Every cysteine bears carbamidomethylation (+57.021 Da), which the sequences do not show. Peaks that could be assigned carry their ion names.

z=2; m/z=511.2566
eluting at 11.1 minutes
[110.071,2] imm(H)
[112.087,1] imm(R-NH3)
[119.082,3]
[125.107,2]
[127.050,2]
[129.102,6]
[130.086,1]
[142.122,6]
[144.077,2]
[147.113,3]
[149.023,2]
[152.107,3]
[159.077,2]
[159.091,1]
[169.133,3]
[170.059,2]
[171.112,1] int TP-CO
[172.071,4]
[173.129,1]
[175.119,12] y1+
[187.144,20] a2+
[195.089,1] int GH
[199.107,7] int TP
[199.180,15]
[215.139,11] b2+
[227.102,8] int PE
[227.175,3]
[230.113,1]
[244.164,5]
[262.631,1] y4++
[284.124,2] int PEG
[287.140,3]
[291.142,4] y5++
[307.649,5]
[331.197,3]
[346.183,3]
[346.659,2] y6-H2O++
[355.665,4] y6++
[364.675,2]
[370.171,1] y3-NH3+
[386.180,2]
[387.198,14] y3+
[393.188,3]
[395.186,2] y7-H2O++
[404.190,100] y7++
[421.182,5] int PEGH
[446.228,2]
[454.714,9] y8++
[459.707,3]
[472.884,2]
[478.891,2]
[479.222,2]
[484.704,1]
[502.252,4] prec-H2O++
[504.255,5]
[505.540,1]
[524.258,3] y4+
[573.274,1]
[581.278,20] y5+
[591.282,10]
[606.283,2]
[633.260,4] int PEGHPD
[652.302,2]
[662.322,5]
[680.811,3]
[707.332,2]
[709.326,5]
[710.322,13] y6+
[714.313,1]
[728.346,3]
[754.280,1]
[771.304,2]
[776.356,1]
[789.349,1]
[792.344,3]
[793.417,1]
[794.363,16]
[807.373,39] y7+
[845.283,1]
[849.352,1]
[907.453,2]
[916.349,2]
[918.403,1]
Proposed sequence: LTPEGHPDR
Confidence in the match: 99%
Modifications: none
Observed mass: 1020.499 Da
Stretches of unproven order: P7-D8

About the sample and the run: Organism(s): Marchantia polymorpha. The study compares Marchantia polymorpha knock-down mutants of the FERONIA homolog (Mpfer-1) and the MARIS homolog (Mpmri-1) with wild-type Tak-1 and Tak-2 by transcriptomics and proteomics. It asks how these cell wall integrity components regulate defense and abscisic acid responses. Conditions of this sample: run type: fraction series; material: thallus with rhizoids; pooled conditions: Tak-1, Tak-2, Mpfer-1, Mpmri-1; extract: strong cation exchange fractionation; fraction: SCX fraction 7. Proteins were proteolysed with trypsin. Fragmentation by HCD; spectra measured on Q Exactive Plus.